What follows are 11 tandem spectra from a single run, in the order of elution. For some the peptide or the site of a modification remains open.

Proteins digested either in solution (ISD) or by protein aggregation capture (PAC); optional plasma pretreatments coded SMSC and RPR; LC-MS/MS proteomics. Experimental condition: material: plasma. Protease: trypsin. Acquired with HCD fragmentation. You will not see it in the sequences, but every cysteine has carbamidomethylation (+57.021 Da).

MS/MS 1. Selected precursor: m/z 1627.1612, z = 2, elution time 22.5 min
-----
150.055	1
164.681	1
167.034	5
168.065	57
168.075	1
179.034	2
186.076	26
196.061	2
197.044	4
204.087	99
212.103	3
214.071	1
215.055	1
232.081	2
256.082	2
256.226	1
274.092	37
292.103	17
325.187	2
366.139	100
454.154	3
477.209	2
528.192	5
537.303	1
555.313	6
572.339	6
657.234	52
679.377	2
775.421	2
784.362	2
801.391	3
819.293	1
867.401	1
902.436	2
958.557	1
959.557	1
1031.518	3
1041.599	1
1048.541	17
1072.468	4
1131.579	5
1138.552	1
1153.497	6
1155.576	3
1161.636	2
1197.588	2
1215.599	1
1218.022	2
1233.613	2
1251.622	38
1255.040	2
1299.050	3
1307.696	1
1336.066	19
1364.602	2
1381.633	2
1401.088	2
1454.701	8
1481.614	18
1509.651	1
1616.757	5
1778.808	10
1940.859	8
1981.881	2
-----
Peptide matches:
1. AFGSNPN(+2204.77)LTK - 0.90
Modifications: an N-glycan of composition HexNAc4Hex5NeuAc2 on N7
Bond coverage: 3 of 9
Residues whose order the peaks leave open: A1-N5, P6-L8
Identified fragments:
-----
150.055	1 [n/a]
164.681	1 [n/a]
167.034	5 [n/a]
168.065	57 [HexNAc-2H2O oxonium]
168.075	1 [n/a]
179.034	2 [n/a]
186.076	26 [HexNAc-H2O oxonium]
196.061	2 [n/a]
197.044	4 [n/a]
204.087	99 [HexNAc oxonium]
212.103	3 [int NP]
214.071	1 [n/a]
215.055	1 [n/a]
232.081	2 [n/a]
256.082	2 [n/a]
256.226	1 [n/a]
274.092	37 [NeuAc-H2O oxonium]
292.103	17 [NeuAc oxonium]
325.187	2 [int PNL]
366.139	100 [HexHexNAc oxonium]
454.154	3 [n/a]
477.209	2 [b5+]
528.192	5 [Hex2HexNAc oxonium]
537.303	1 [n/a]
555.313	6 [y5-NH3+]
572.339	6 [y5+]
657.234	52 [HexHexNAcNeuAc oxonium]
679.377	2 [n/a]
775.421	2 [n/a]
784.362	2 [b8-NH3+]
801.391	3 [b8+]
819.293	1 [n/a]
867.401	1 [n/a]
902.436	2 [b9+]
958.557	1 [n/a]
959.557	1 [n/a]
1031.518	3 [n/a]
1041.599	1 [n/a]
1048.541	17 [Y0+]
1072.468	4 [n/a]
1131.579	5 [n/a]
1138.552	1 [n/a]
1153.497	6 [n/a]
1155.576	3 [n/a]
1161.636	2 [n/a]
1197.588	2 [n/a]
1215.599	1 [n/a]
1218.022	2 [n/a]
1233.613	2 [n/a]
1251.622	38 [Y1+]
1255.040	2 [n/a]
1299.050	3 [n/a]
1307.696	1 [n/a]
1336.066	19 [n/a]
1364.602	2 [n/a]
1381.633	2 [n/a]
1401.088	2 [n/a]
1454.701	8 [Y2+]
1481.614	18 [n/a]
1509.651	1 [n/a]
1616.757	5 [Y3+]
1778.808	10 [Y4+]
1940.859	8 [Y5+]
1981.881	2 [n/a]
-----

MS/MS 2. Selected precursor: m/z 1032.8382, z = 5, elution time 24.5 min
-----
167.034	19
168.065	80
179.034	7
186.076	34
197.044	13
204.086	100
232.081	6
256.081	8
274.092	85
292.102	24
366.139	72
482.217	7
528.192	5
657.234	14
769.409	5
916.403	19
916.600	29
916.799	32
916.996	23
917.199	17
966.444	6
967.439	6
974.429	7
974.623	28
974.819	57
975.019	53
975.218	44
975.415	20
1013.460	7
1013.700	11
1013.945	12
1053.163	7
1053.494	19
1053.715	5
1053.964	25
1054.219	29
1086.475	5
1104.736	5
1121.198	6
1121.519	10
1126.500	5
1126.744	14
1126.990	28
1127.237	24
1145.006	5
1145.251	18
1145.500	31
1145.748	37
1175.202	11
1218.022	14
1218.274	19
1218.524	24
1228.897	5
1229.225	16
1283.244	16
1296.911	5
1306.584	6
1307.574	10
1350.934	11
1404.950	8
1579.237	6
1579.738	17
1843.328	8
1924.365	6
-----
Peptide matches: unassigned

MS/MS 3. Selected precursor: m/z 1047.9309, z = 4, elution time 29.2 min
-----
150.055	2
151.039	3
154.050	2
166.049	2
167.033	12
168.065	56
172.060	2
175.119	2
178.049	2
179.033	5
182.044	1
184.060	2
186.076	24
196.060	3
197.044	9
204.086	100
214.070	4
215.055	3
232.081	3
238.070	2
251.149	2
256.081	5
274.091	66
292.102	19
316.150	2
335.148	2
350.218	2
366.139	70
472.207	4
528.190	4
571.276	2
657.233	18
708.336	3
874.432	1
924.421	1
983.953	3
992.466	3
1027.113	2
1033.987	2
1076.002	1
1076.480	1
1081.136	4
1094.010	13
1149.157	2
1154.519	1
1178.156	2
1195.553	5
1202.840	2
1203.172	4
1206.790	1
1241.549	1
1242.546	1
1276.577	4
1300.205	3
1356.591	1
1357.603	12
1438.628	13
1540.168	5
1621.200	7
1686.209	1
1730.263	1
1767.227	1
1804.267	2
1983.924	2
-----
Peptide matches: not identified

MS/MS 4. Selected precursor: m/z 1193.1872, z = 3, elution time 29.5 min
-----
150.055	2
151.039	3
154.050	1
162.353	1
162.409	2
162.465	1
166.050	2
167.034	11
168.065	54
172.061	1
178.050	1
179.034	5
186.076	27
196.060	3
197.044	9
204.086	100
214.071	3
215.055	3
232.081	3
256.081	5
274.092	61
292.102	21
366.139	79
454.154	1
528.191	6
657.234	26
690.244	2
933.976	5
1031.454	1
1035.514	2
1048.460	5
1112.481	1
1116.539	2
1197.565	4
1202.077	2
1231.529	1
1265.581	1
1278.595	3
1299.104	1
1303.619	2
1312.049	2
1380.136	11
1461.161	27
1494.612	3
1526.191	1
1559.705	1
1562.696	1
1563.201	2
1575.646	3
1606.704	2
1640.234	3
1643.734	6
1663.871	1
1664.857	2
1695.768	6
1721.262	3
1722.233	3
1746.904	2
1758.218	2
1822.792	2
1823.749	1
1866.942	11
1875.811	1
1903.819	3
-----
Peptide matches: none found

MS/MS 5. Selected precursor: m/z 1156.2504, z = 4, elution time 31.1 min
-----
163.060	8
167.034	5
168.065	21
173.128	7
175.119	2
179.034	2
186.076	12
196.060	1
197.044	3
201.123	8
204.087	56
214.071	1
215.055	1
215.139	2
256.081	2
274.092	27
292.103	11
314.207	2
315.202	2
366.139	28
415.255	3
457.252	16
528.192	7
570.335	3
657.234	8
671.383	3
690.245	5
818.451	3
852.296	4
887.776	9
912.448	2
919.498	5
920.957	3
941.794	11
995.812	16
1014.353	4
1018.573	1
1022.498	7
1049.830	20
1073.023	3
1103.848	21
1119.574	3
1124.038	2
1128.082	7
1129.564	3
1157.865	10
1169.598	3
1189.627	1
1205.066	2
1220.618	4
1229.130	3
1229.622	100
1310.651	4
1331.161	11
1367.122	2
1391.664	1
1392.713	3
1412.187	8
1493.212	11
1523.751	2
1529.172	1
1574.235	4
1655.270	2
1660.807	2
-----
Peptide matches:
1. TVLTPATNHMGNVTFTIPANR carrying about 2367 Da of N-glycan of unsettled composition - 0.90
Identified fragments:
-----
163.060	8 [n/a]
167.034	5 [n/a]
168.065	21 [HexNAc-2H2O oxonium]
173.128	7 [a2+]
175.119	2 [y1+]
179.034	2 [n/a]
186.076	12 [HexNAc-H2O oxonium]
196.060	1 [n/a]
197.044	3 [n/a]
201.123	8 [b2+]
204.087	56 [HexNAc oxonium]
214.071	1 [n/a]
215.055	1 [n/a]
215.139	2 [int LT]
256.081	2 [n/a]
274.092	27 [NeuAc-H2O oxonium]
292.103	11 [NeuAc oxonium]
314.207	2 [b3+]
315.202	2 [n/a]
366.139	28 [HexHexNAc oxonium]
415.255	3 [b4+]
457.252	16 [y4+]
528.192	7 [Hex2HexNAc oxonium]
570.335	3 [y5+]
657.234	8 [HexHexNAcNeuAc oxonium]
671.383	3 [y6+]
690.245	5 [n/a]
818.451	3 [y7+]
852.296	4 [n/a]
887.776	9 [Y2+++]
912.448	2 [y17-NH3++]
919.498	5 [y8+]
920.957	3 [y17++]
941.794	11 [Y3+++]
995.812	16 [Y4+++]
1014.353	4 [n/a]
1018.573	1 [y9+]
1022.498	7 [n/a]
1049.830	20 [Y5+++]
1073.023	3 [n/a]
1103.848	21 [n/a]
1119.574	3 [n/a]
1124.038	2 [n/a]
1128.082	7 [Y0++]
1129.564	3 [n/a]
1157.865	10 [n/a]
1169.598	3 [n/a]
1189.627	1 [y11+]
1205.066	2 [n/a]
1220.618	4 [n/a]
1229.130	3 [n/a]
1229.622	100 [Y1++]
1310.651	4 [n/a]
1331.161	11 [Y2++]
1367.122	2 [n/a]
1391.664	1 [n/a]
1392.713	3 [n/a]
1412.187	8 [Y3++]
1493.212	11 [Y4++]
1523.751	2 [n/a]
1529.172	1 [n/a]
1574.235	4 [Y5++]
1655.270	2 [n/a]
1660.807	2 [n/a]
-----

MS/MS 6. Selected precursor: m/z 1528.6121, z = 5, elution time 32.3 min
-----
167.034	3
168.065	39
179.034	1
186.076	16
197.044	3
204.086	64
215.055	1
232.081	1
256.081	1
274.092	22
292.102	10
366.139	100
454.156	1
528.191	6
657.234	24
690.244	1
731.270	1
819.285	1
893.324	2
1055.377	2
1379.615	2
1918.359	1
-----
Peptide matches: unassigned

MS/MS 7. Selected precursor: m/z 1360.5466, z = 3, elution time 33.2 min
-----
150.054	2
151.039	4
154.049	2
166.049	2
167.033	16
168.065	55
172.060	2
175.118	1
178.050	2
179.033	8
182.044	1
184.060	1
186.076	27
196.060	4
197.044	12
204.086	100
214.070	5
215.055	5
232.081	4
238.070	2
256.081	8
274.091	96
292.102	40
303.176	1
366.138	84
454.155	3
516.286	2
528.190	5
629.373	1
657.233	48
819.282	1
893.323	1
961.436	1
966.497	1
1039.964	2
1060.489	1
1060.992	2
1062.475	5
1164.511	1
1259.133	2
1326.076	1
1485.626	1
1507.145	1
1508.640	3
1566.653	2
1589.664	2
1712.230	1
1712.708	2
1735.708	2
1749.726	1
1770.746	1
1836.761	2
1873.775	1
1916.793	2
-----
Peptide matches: not identified

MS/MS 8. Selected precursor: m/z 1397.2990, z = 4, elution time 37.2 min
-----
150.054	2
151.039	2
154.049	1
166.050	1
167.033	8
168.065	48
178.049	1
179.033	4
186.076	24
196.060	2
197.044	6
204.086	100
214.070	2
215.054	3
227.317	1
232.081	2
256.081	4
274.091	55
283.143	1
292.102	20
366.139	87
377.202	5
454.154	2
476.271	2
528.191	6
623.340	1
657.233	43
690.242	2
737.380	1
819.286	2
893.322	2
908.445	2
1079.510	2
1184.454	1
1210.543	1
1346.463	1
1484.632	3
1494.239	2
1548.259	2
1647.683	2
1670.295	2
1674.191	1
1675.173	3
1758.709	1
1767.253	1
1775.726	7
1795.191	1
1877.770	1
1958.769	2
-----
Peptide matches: unidentified

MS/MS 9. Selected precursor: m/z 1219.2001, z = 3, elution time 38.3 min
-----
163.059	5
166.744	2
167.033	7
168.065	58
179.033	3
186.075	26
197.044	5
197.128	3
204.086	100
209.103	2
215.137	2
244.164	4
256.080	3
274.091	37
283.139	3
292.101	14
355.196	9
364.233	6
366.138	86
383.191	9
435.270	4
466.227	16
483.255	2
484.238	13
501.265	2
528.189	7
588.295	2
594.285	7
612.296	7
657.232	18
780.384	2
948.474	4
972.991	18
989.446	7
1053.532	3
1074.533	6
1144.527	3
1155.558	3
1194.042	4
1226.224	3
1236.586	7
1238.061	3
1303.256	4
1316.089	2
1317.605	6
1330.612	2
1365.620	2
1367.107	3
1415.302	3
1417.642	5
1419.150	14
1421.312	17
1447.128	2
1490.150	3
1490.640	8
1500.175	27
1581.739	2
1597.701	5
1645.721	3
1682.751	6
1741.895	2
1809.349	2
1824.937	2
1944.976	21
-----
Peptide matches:
1. LLHALGGDDFLGMLN(+1913.68)R - 0.90
Modifications: an N-glycan of composition HexNAc4Hex5NeuAc1 on N15
Bond coverage: 3 of 15
Residues whose order the peaks leave open: L1-H3, L5-D8, D9-R16
Identified fragments:
-----
163.059	5 [n/a]
166.744	2 [n/a]
167.033	7 [n/a]
168.065	58 [HexNAc-2H2O oxonium]
179.033	3 [n/a]
186.075	26 [HexNAc-H2O oxonium]
197.044	5 [n/a]
197.128	3 [n/a]
204.086	100 [HexNAc oxonium]
209.103	2 [int HA]
215.137	2 [n/a]
244.164	4 [n/a]
256.080	3 [n/a]
274.091	37 [NeuAc-H2O oxonium]
283.139	3 [n/a]
292.101	14 [NeuAc oxonium]
355.196	9 [n/a]
364.233	6 [b3+]
366.138	86 [HexHexNAc oxonium]
383.191	9 [n/a]
435.270	4 [b4+]
466.227	16 [n/a]
483.255	2 [y8++]
484.238	13 [n/a]
501.265	2 [n/a]
528.189	7 [Hex2HexNAc oxonium]
588.295	2 [n/a]
594.285	7 [n/a]
612.296	7 [n/a]
657.232	18 [HexHexNAcNeuAc oxonium]
780.384	2 [n/a]
948.474	4 [y8-NH3+]
972.991	18 [Y1++]
989.446	7 [n/a]
1053.532	3 [n/a]
1074.533	6 [Y2++]
1144.527	3 [n/a]
1155.558	3 [Y3++]
1194.042	4 [n/a]
1226.224	3 [n/a]
1236.586	7 [Y4++]
1238.061	3 [n/a]
1303.256	4 [n/a]
1316.089	2 [n/a]
1317.605	6 [Y5++]
1330.612	2 [n/a]
1365.620	2 [n/a]
1367.107	3 [n/a]
1415.302	3 [n/a]
1417.642	5 [n/a]
1419.150	14 [n/a]
1421.312	17 [n/a]
1447.128	2 [n/a]
1490.150	3 [n/a]
1490.640	8 [n/a]
1500.175	27 [n/a]
1581.739	2 [n/a]
1597.701	5 [n/a]
1645.721	3 [n/a]
1682.751	6 [n/a]
1741.895	2 [Y0+]
1809.349	2 [n/a]
1824.937	2 [n/a]
1944.976	21 [Y1+]
-----

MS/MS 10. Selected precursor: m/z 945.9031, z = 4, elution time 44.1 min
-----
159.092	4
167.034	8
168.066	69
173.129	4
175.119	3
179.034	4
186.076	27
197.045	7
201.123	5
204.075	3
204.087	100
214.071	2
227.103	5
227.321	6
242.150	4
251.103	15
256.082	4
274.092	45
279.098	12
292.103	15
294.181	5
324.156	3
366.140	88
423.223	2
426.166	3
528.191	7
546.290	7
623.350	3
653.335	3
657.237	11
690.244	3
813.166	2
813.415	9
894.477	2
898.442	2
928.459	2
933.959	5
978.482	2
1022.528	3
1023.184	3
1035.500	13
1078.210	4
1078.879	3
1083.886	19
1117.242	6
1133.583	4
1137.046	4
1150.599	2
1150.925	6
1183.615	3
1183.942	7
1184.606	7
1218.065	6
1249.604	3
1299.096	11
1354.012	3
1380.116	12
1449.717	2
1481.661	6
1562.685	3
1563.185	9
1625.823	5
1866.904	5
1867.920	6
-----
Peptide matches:
1. LGACN(+1913.68)DTLQQLMEVFK - 0.90
Modifications: an N-glycan of composition HexNAc4Hex5NeuAc1 on N5
Bond coverage: 5 of 15
Residues whose order the peaks leave open: L1-A3, C4-L8, Q10-L11, M12-V14, F15-K16
Identified fragments:
-----
159.092	4 [n/a]
167.034	8 [n/a]
168.066	69 [HexNAc-2H2O oxonium]
173.129	4 [n/a]
175.119	3 [n/a]
179.034	4 [n/a]
186.076	27 [HexNAc-H2O oxonium]
197.045	7 [n/a]
201.123	5 [n/a]
204.075	3 [n/a]
204.087	100 [HexNAc oxonium]
214.071	2 [n/a]
227.103	5 [n/a]
227.321	6 [n/a]
242.150	4 [b3+]
251.103	15 [n/a]
256.082	4 [n/a]
274.092	45 [NeuAc-H2O oxonium]
279.098	12 [n/a]
292.103	15 [NeuAc oxonium]
294.181	5 [y2+]
324.156	3 [n/a]
366.140	88 [HexHexNAc oxonium]
423.223	2 [n/a]
426.166	3 [n/a]
528.191	7 [Hex2HexNAc oxonium]
546.290	7 [n/a]
623.350	3 [n/a]
653.335	3 [y5+]
657.237	11 [HexHexNAcNeuAc oxonium]
690.244	3 [n/a]
813.166	2 [n/a]
813.415	9 [n/a]
894.477	2 [y7+]
898.442	2 [n/a]
928.459	2 [n/a]
933.959	5 [Y0++]
978.482	2 [n/a]
1022.528	3 [y8+]
1023.184	3 [n/a]
1035.500	13 [Y1++]
1078.210	4 [n/a]
1078.879	3 [n/a]
1083.886	19 [n/a]
1117.242	6 [n/a]
1133.583	4 [n/a]
1137.046	4 [Y2++]
1150.599	2 [n/a]
1150.925	6 [n/a]
1183.615	3 [n/a]
1183.942	7 [n/a]
1184.606	7 [n/a]
1218.065	6 [Y3++]
1249.604	3 [n/a]
1299.096	11 [Y4++]
1354.012	3 [n/a]
1380.116	12 [Y5++]
1449.717	2 [n/a]
1481.661	6 [n/a]
1562.685	3 [n/a]
1563.185	9 [n/a]
1625.823	5 [n/a]
1866.904	5 [Y0+]
1867.920	6 [Y0+ M+1]
-----

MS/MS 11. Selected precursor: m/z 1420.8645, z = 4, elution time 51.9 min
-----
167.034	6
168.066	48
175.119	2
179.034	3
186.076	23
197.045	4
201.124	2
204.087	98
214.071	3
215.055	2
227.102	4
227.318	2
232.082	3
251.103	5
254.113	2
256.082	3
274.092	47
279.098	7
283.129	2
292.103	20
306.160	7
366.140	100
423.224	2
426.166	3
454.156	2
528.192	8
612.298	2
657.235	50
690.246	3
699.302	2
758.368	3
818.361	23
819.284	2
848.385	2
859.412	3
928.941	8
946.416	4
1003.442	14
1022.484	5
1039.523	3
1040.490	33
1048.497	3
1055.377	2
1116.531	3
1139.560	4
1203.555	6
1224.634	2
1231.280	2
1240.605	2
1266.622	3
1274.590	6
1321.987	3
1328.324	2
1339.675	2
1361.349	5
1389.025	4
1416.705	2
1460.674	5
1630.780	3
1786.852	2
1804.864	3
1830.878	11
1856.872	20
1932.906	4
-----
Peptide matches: unknown